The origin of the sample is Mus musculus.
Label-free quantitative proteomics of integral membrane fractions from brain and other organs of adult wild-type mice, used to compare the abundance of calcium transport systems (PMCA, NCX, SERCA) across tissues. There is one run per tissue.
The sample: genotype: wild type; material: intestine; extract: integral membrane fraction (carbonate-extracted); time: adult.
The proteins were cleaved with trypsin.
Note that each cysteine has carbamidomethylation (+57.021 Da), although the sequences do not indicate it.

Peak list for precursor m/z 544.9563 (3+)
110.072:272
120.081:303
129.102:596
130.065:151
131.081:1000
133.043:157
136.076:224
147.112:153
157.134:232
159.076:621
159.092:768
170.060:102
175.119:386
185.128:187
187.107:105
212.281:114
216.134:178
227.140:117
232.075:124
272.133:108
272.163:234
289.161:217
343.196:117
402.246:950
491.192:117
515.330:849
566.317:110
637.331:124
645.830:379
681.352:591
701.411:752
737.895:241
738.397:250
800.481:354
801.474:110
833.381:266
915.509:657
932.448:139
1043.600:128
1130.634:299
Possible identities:
* SALACSKDVWILNR [99%]
Modifications: only the fixed ones
Elemental formula: C71H117N21O21S
Theoretical neutral mass: 1631.8454 Da
Precursor mass error: +1.0 ppm
Intensity explained: 81%
Backbone bonds with an ion: 12 of 13
Species: Mus musculus
Precursor neutral mass: 1631.847 Da
Order not fixed by the main ion series: S1-A2
Fragment matches:
175.12 y1
289.16 y2
402.25 y3
515.33 y4
701.41 y5
800.48 y6
915.51 y7
1043.60 y8
1130.63 y9
645.83 y10(2+)
681.35 y11(2+)
737.90 y12(2+)
159.08 b2
272.16 b3
343.20 b4
833.38 b8
932.45 b9
272.13 y2-NH3
131.08 a2
157.13 internal AL-CO
185.13 internal AL
216.13 internal SK
232.08 internal AC
491.19 internal CSKD
133.04 Imm-C(cam)
159.09 Imm-W
738.40 y12(2+) isotope